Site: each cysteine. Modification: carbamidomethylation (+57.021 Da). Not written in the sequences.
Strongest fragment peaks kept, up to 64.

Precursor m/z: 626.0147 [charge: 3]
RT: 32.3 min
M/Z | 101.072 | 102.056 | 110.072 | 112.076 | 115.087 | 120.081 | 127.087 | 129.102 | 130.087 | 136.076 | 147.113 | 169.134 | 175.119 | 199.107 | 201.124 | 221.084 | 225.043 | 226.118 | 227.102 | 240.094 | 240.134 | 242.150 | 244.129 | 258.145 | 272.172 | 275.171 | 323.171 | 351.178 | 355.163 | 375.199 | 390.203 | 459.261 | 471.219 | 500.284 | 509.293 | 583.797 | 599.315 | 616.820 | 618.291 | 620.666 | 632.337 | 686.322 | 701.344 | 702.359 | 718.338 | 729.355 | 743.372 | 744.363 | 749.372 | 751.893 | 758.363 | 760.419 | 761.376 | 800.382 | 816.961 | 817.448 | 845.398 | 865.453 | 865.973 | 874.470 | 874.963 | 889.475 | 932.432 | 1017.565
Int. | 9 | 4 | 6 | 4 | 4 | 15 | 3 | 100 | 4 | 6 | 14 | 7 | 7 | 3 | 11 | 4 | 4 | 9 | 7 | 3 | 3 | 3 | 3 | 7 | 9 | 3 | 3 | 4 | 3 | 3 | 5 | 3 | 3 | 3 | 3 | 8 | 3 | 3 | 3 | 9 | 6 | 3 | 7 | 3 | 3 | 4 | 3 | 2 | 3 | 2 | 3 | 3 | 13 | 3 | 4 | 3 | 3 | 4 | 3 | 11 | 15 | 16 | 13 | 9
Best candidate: KDLQNFLKKENKNEK (confidence 0.99)
Calculated monoisotopic mass: 1875.0214 Da
Precursor error: +0.5 ppm
Intensity explained: 61%
Source protein: Protein S100-A9 (S100A9, P06702)
Taxon: Homo sapiens
Measured neutral mass: 1875.022 Da
Order taken from the database: Q4-N5, F6-L7, N11-K12, N13-E14
Ion assignments: 147.113 -> y1 | 390.203 -> y3 | 632.337 -> y5 | 761.376 -> y6 | 889.475 -> y7 | 1017.565 -> y8 | 509.293 -> y8++ | 760.419 -> y12++ | 816.961 -> y13++ | 874.470 -> y14++ | 244.129 -> b2 | 599.315 -> b5 | 865.453 -> b14++ | 129.102 -> y1-H2O | 130.087 -> y1-NH3 | 258.145 -> y2-H2O | 500.284 -> y4-H2O | 743.372 -> y6-H2O | 744.363 -> y6-NH3 | 751.893 -> y12-NH3++ | 865.973 -> y14-NH3++ | 226.118 -> b2-H2O | 227.102 -> b2-NH3 | 729.355 -> b6-NH3 | 471.219 -> int. DLQN | 101.072 -> imm Q | 102.056 -> imm E | 120.081 -> imm F

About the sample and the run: The sample was taken from Homo sapiens. Sample conditions: material: peripheral blood mononuclear cells; treatment: untreated control; extract: nuclear proteins; method: Q Exactive LC-MS/MS. Proteolysis: trypsin. Fragmentation: HCD.